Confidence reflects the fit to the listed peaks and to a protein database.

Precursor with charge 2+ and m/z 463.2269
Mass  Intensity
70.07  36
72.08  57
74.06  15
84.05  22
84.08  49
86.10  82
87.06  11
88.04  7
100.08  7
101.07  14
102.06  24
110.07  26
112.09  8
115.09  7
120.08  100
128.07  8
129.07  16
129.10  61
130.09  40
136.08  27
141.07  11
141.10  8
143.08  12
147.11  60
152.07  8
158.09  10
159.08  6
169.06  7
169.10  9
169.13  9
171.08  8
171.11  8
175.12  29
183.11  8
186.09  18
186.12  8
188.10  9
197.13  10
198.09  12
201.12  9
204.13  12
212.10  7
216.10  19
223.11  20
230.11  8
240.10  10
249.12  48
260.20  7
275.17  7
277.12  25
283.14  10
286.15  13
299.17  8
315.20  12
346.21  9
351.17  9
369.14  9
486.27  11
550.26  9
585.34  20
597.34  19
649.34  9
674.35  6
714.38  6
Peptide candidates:
- FEVAQGM[+15.9949]K (very strong)
Elemental formula: C40H64N10O13S; Mass error: +1.9 ppm; Matched intensity: 48%; Bond coverage: 4 of 7; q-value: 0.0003; Protein match: Uncharacterized protein F54F2.9 (F54F2.9, P34454); Location: 246-253; Measured neutral mass: 924.439 Da; Stretches of unproven order: F1-E2, A4-Q5, G6-M7
Explained peaks: 147.11 = y1, 351.17 = y3, 550.26 = y5, 649.34 = y6, 277.12 = b2, 129.10 = y1-H2O, 130.09 = y1-NH3, 486.27 = y5-CH4SO, 585.34 = y6-CH4SO, 714.38 = y7-CH4SO, 249.12 = a2, 299.17 = int. VAQ, 72.08 = V immonium, 84.05 = E-H2O immonium, 84.08 = K-NH3 immonium, 101.07 = Q immonium, 102.06 = E immonium, 120.08 = F immonium

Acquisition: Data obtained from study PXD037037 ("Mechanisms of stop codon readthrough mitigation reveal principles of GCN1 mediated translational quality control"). Organisms in this study: Caenorhabditis elegans and Homo sapiens. Enzyme: trypsin. Instrument: Q Exactive HF; fragmentation: HCD.